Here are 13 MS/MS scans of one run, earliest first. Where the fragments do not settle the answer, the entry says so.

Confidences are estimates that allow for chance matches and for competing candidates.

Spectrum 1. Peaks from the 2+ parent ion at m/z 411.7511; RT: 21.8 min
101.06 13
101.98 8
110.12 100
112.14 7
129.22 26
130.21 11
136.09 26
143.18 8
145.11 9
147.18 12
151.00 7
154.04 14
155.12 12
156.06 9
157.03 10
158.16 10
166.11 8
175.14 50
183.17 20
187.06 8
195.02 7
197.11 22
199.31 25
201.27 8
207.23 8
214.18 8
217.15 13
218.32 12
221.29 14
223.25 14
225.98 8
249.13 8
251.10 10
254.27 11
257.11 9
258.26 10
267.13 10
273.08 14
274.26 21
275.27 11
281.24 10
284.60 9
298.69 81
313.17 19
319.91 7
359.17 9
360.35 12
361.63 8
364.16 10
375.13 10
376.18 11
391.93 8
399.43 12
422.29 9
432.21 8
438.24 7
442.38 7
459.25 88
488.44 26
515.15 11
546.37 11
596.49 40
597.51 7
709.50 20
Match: ILHGGGIR 0.85
Modifications: none; Matched intensity: 42%; Protein: Serine hydroxymethyltransferase (glyA, Q9RYB2)
Peaks accounted for:
101.06 13 none
101.98 8 none
110.12 100 imm H
112.14 7 none
129.22 26 none
130.21 11 none
136.09 26 none
143.18 8 none
145.11 9 none
147.18 12 none
151.00 7 none
154.04 14 none
155.12 12 none
156.06 9 none
157.03 10 none
158.16 10 y1-NH3
166.11 8 none
175.14 50 y1
183.17 20 none
187.06 8 none
195.02 7 none
197.11 22 none
199.31 25 a2
201.27 8 none
207.23 8 none
214.18 8 none
217.15 13 none
218.32 12 none
221.29 14 none
223.25 14 none
225.98 8 none
249.13 8 none
251.10 10 none
254.27 11 none
257.11 9 none
258.26 10 none
267.13 10 none
273.08 14 none
274.26 21 none
275.27 11 none
281.24 10 none
284.60 9 none
298.69 81 y6 2+
313.17 19 none
319.91 7 none
359.17 9 none
360.35 12 none
361.63 8 none
364.16 10 b3
375.13 10 none
376.18 11 none
391.93 8 none
399.43 12 none
422.29 9 none
432.21 8 none
438.24 7 none
442.38 7 y5-NH3
459.25 88 y5
488.44 26 none
515.15 11 none
546.37 11 none
596.49 40 y6
597.51 7 y6 M+1
709.50 20 y7

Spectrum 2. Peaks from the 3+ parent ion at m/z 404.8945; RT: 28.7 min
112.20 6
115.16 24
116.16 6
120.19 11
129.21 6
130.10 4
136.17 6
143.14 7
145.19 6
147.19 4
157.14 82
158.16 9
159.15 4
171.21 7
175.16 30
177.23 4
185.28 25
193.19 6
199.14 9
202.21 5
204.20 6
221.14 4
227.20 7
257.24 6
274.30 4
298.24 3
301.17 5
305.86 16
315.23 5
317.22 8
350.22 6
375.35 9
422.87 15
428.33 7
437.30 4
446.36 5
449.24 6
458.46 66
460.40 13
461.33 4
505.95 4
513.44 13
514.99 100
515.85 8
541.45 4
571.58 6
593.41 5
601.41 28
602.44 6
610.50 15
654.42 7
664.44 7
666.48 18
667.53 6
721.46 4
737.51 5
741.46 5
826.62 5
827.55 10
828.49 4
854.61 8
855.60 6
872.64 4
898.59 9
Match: ALIASRPEAER 0.95
Modifications: none; Matched intensity: 52%; Protein: GTP pyrophosphokinase (DR_1838, Q9RTC7)
Peaks accounted for:
112.20 6 none
115.16 24 none
116.16 6 none
120.19 11 none
129.21 6 none
130.10 4 none
136.17 6 none
143.14 7 none
145.19 6 none
147.19 4 none
157.14 82 a2 or y1-H2O
158.16 9 none
159.15 4 none
171.21 7 none
175.16 30 y1
177.23 4 none
185.28 25 b2
193.19 6 none
199.14 9 none
202.21 5 none
204.20 6 none
221.14 4 none
227.20 7 none
257.24 6 none
274.30 4 none
298.24 3 none
301.17 5 none
305.86 16 none
315.23 5 none
317.22 8 none
350.22 6 none
375.35 9 y3
422.87 15 y7 2+
428.33 7 none
437.30 4 none
446.36 5 none
449.24 6 none
458.46 66 y8 2+
460.40 13 none
461.33 4 none
505.95 4 none
513.44 13 none
514.99 100 y9 2+
515.85 8 none
541.45 4 none
571.58 6 y10 2+
593.41 5 none
601.41 28 y5
602.44 6 y5 M+1
610.50 15 none
654.42 7 none
664.44 7 none
666.48 18 none
667.53 6 none
721.46 4 none
737.51 5 none
741.46 5 none
826.62 5 none
827.55 10 y7-NH3
828.49 4 y7-NH3 M+1
854.61 8 none
855.60 6 none
872.64 4 none
898.59 9 y8-NH3

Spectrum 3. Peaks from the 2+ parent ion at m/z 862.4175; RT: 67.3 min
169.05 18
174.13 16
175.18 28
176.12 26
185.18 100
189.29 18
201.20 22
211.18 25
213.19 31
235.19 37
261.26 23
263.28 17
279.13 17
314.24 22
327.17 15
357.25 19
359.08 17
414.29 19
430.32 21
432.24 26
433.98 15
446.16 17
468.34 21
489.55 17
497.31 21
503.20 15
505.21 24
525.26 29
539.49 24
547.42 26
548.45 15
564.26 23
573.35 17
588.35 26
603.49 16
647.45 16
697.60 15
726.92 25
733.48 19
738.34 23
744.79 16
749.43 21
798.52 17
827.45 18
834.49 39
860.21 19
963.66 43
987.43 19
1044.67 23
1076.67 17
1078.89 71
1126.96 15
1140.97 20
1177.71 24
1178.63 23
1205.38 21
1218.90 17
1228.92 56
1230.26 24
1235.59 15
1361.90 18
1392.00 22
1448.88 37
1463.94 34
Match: unidentified

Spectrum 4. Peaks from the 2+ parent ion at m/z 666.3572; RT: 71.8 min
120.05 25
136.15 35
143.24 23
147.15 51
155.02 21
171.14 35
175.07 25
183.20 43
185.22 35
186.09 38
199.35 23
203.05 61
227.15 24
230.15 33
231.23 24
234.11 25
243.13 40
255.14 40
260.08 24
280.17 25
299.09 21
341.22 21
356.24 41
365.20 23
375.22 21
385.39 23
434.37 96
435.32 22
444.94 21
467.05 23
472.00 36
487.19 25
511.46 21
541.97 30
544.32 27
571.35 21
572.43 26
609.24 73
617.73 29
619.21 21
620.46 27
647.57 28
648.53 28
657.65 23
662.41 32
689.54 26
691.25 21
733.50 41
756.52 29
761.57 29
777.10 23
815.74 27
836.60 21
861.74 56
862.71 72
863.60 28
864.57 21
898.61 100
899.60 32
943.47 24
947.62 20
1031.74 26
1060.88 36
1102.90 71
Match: DRLWVLDTGTR 0.90
Modifications: none; Matched intensity: 26%; Protein: Yellow-related protein (DR_1790, Q9RTH4)
Peaks accounted for:
120.05 25 none
136.15 35 none
143.24 23 none
147.15 51 none
155.02 21 none
171.14 35 none
175.07 25 none
183.20 43 none
185.22 35 none
186.09 38 none
199.35 23 none
203.05 61 none
227.15 24 none
230.15 33 none
231.23 24 none
234.11 25 none
243.13 40 none
255.14 40 b2-NH3
260.08 24 none
280.17 25 none
299.09 21 none
341.22 21 none
356.24 41 none
365.20 23 none
375.22 21 none
385.39 23 b3
434.37 96 y4
435.32 22 y4 M+1
444.94 21 none
467.05 23 none
472.00 36 none
487.19 25 none
511.46 21 none
541.97 30 none
544.32 27 none
571.35 21 b4
572.43 26 none
609.24 73 y10 2+
617.73 29 none
619.21 21 none
620.46 27 none
647.57 28 none
648.53 28 none
657.65 23 p-H2O 2+
662.41 32 y6
689.54 26 none
691.25 21 none
733.50 41 none
756.52 29 none
761.57 29 y7
777.10 23 none
815.74 27 none
836.60 21 none
861.74 56 none
862.71 72 none
863.60 28 none
864.57 21 none
898.61 100 b7
899.60 32 b7 M+1
943.47 24 none
947.62 20 y8
1031.74 26 none
1060.88 36 y9
1102.90 71 none

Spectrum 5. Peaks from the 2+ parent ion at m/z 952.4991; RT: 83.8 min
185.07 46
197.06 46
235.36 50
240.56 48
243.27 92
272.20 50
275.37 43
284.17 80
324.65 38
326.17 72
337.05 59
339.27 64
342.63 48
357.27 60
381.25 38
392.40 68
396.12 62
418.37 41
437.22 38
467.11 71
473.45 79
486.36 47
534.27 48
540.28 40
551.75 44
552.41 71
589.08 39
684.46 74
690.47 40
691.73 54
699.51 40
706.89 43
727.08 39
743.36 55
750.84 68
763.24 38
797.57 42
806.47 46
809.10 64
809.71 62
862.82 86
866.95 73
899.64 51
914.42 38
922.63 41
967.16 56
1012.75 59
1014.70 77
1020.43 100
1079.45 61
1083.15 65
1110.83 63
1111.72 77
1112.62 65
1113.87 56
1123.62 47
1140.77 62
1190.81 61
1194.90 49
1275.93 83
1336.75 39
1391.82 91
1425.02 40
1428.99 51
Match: none found

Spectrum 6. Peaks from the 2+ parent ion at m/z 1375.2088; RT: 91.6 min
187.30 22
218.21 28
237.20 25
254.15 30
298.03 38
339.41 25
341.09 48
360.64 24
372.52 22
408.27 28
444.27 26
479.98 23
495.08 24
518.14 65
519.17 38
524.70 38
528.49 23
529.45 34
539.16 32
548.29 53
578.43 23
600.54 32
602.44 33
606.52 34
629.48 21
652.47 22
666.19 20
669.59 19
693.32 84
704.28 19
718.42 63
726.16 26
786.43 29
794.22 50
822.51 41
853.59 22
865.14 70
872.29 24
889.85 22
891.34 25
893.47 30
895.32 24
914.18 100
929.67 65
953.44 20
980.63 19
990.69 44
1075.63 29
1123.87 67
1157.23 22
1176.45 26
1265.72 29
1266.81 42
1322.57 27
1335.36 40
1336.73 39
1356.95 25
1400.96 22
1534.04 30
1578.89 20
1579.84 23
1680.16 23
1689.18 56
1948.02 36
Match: unassigned

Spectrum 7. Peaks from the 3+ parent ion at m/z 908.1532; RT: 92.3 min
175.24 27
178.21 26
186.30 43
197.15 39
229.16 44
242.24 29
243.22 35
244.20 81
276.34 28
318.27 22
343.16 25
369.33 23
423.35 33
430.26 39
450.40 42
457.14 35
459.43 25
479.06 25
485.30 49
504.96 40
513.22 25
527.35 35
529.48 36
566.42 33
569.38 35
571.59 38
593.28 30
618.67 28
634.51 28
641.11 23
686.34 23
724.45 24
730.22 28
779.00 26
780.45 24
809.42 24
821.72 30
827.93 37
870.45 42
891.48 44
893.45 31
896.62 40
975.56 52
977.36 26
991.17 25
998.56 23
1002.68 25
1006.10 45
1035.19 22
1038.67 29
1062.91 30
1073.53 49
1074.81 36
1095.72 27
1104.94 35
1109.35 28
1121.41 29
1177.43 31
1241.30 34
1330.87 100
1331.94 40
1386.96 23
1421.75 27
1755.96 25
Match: not identified

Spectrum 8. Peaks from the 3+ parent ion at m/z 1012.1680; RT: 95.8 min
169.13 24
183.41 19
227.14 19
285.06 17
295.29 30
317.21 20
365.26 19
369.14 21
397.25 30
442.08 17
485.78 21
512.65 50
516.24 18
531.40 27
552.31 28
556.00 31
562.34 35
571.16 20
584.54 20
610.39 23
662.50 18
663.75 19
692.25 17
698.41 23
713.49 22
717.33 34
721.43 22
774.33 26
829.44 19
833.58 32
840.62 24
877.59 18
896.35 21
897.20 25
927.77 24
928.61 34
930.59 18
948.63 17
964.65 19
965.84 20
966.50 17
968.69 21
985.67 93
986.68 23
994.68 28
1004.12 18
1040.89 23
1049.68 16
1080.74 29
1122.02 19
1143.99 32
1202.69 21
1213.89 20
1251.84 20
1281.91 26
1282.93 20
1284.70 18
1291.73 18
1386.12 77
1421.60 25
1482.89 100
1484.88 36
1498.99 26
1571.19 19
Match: GGPATHLGFGADSLAISPDGATLYYAPTASR 0.30
Peaks accounted for:
169.13 24 none
183.41 19 none
227.14 19 none
285.06 17 none
295.29 30 none
317.21 20 none
365.26 19 none
369.14 21 none
397.25 30 none
442.08 17 none
485.78 21 none
512.65 50 none
516.24 18 none
531.40 27 y5
552.31 28 none
556.00 31 none
562.34 35 none
571.16 20 none
584.54 20 none
610.39 23 none
662.50 18 none
663.75 19 none
692.25 17 none
698.41 23 none
713.49 22 none
717.33 34 none
721.43 22 none
774.33 26 none
829.44 19 none
833.58 32 none
840.62 24 none
877.59 18 y17 2+ or b10-H2O
896.35 21 none
897.20 25 none
927.77 24 none
928.61 34 y8
930.59 18 none
948.63 17 b11-H2O
964.65 19 none
965.84 20 none
966.50 17 b11
968.69 21 none
985.67 93 none
986.68 23 none
994.68 28 none
1004.12 18 none
1040.89 23 none
1049.68 16 none
1080.74 29 none
1122.02 19 none
1143.99 32 none
1202.69 21 none
1213.89 20 y11
1251.84 20 none
1281.91 26 none
1282.93 20 none
1284.70 18 none
1291.73 18 none
1386.12 77 none
1421.60 25 none
1482.89 100 y14
1484.88 36 none
1498.99 26 none
1571.19 19 none

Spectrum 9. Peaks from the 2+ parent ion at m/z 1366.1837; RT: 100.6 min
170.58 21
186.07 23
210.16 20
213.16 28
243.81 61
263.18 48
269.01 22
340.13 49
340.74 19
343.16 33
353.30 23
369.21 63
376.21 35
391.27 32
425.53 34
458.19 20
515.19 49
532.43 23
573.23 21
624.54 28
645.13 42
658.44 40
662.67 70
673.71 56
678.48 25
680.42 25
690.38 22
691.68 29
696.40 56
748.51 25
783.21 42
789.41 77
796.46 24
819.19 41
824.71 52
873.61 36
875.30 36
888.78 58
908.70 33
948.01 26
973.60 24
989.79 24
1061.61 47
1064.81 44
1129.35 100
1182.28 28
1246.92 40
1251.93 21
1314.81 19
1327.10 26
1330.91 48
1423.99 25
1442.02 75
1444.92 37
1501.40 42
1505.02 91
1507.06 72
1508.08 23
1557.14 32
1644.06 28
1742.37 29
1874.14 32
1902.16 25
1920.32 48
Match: none found

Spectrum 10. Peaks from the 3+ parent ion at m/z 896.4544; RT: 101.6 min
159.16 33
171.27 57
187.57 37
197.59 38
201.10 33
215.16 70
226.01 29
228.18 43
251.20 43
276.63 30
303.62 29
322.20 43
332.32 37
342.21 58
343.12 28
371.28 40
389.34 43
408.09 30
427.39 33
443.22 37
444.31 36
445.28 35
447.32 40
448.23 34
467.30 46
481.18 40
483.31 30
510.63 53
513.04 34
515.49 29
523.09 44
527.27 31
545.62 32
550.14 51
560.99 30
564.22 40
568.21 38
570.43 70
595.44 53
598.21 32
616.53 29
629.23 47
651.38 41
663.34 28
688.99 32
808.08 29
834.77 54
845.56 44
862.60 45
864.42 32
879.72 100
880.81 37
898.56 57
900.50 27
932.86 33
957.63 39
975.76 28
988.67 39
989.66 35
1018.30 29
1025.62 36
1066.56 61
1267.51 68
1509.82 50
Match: none found

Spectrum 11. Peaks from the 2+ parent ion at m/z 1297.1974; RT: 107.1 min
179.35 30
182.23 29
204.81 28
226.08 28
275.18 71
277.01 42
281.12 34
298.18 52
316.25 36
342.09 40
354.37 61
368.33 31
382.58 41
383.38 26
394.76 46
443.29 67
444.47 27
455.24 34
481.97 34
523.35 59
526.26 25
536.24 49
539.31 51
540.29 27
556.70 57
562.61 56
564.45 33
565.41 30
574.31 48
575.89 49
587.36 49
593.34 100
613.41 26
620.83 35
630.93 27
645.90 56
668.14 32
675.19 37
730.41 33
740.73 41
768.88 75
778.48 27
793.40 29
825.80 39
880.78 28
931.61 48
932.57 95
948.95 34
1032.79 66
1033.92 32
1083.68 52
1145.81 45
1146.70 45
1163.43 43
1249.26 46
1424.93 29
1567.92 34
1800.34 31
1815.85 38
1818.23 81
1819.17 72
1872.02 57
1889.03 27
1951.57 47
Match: unidentified

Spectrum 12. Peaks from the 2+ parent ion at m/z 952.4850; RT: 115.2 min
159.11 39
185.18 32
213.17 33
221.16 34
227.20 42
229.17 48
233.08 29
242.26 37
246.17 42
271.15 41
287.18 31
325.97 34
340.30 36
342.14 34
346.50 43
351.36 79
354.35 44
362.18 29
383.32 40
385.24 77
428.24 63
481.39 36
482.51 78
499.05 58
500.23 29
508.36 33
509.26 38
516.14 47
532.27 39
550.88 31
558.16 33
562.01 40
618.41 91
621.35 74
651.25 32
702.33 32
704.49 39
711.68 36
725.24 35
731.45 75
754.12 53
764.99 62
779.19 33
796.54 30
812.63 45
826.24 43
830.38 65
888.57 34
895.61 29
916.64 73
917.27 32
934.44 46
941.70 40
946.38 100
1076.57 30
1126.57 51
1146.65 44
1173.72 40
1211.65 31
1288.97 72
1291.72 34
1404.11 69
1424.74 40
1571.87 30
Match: EELEDPLALYLIGSDAR 0.40
Peaks accounted for:
159.11 39 none
185.18 32 none
213.17 33 none
221.16 34 none
227.20 42 none
229.17 48 none
233.08 29 none
242.26 37 none
246.17 42 y2
271.15 41 none
287.18 31 none
325.97 34 none
340.30 36 none
342.14 34 none
346.50 43 none
351.36 79 none
354.35 44 none
362.18 29 none
383.32 40 none
385.24 77 none
428.24 63 none
481.39 36 none
482.51 78 none
499.05 58 none
500.23 29 none
508.36 33 none
509.26 38 none
516.14 47 none
532.27 39 none
550.88 31 none
558.16 33 none
562.01 40 none
618.41 91 y6
621.35 74 none
651.25 32 none
702.33 32 none
704.49 39 none
711.68 36 none
725.24 35 none
731.45 75 y7
754.12 53 none
764.99 62 none
779.19 33 none
796.54 30 none
812.63 45 none
826.24 43 b7
830.38 65 none
888.57 34 none
895.61 29 none
916.64 73 none
917.27 32 none
934.44 46 none
941.70 40 none
946.38 100 none
1076.57 30 none
1126.57 51 none
1146.65 44 none
1173.72 40 b10
1211.65 31 none
1288.97 72 y12
1291.72 34 none
1404.11 69 none
1424.74 40 none
1571.87 30 none

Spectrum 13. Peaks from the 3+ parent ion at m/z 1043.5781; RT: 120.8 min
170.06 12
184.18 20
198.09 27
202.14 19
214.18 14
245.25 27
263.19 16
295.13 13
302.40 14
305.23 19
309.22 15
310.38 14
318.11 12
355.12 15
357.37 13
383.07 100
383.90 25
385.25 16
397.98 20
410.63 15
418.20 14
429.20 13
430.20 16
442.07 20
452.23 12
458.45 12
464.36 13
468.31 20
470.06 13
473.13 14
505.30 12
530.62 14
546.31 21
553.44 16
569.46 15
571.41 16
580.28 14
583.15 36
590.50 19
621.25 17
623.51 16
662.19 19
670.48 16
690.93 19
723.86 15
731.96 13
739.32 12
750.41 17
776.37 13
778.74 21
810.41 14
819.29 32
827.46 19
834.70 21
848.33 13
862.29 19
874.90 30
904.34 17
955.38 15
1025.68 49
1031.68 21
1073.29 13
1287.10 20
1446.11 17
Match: unidentified

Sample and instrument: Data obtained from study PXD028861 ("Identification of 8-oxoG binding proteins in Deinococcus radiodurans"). Taxonomy: Deinococcus radiodurans R1 = ATCC 13939 = DSM 20539. Sample conditions: strain: R1 (ATCC 13939); material: whole-cell lysate; genotype: wild type; treatment: 8-oxoG-modified RNA bait; medium: TGY; time: harvested at OD600 0.8; extract: RNA affinity pull-down eluate. Enzyme: trypsin. The data were collected using HCD fragmentation. Fragments were measured at unit resolution, so match them within 0.5 m/z.